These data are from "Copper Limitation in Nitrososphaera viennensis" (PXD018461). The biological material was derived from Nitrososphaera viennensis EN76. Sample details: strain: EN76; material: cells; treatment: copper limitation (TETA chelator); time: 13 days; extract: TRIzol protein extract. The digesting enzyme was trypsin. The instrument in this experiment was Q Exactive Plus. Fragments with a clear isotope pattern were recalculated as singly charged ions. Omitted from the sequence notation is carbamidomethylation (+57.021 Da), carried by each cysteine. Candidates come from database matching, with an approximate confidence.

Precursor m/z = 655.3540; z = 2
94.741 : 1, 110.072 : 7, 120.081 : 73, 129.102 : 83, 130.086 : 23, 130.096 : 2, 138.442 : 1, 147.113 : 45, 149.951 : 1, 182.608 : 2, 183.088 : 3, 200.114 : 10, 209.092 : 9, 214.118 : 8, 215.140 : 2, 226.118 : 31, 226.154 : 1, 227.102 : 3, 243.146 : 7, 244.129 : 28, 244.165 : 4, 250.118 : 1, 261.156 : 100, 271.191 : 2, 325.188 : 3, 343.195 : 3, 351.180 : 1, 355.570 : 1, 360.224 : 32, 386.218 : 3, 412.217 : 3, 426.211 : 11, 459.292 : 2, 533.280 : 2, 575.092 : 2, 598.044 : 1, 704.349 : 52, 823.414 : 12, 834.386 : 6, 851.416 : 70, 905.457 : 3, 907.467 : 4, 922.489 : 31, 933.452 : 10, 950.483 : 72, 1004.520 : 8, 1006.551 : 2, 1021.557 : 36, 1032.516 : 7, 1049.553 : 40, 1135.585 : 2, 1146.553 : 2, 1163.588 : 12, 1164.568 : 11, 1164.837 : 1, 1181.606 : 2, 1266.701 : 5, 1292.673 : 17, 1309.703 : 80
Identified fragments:
261.156: y2
129.102: y1-H2O
1309.703: p
120.081: imm F
950.483: b8
851.416: b7
704.349: b6
147.113: y1
1049.553: b9
1021.557: a9
360.224: y3
922.489: a8
244.129: y2-NH3
130.086: y1-NH3
1163.588: b10
426.211: b7++
933.452: b8-NH3
200.114: b1
214.118: int VN
243.146: y2-H2O
1032.516: b9-NH3
834.386: b7-NH3
907.467: y8-NH3
343.195: y3-NH3
386.218: b3
459.292: y4
271.191: a2
533.280: b4
Leading candidate: [+43.0058]-RVSFGNFVVNK (prob. 0.65)
Measured neutral mass: 1308.693 Da